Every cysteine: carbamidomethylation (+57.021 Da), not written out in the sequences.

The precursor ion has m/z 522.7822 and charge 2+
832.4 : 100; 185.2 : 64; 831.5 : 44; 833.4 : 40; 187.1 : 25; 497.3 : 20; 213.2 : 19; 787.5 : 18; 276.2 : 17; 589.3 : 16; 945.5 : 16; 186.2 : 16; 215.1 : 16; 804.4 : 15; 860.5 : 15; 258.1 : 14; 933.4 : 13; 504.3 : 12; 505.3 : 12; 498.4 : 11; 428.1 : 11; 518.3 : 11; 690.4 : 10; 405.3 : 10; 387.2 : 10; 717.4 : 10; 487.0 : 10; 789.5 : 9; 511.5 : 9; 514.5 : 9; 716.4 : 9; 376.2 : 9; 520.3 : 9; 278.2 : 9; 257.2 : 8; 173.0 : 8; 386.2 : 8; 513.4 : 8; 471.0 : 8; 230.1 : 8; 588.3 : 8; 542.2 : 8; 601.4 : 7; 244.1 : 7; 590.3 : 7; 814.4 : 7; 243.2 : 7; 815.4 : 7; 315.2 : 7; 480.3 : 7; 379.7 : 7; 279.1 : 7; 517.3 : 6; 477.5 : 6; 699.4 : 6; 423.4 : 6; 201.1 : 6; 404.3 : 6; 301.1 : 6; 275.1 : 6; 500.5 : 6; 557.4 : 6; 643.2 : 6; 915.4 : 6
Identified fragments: 185.2 a_2 | 213.2 b_2 | 257.2 y_2-H2O | 258.1 y_2-NH3 | 275.1 y_2 | 386.2 y_3-H2O | 387.2 y_3-NH3 | 404.3 y_3 | 517.3 y_4 | 588.3 y_5 | 699.4 y_6-H2O | 717.4 y_6 | 814.4 y_7-H2O | 832.4 y_7 | 833.4 y_7 13C | 945.5 y_8
Possible peptides:
1. VIDQ(deam)AIEQK (0.75)
2. VIDQAIEQ(deam)K (0.15)
These differ only in where the modification sits.

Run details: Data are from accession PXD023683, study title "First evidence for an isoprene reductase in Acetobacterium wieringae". Sample details: organism: enrichment culture (Acetobacterium wieringae and Comamonas sp.); material: cells; medium: H2/bicarbonate minimal medium; treatment: isoprene; time: 10 days. Digestion protease: trypsin. Acquisition: HCD on Orbitrap Fusion Lumos. Low-resolution MS/MS; allow 0.5 m/z on fragment masses.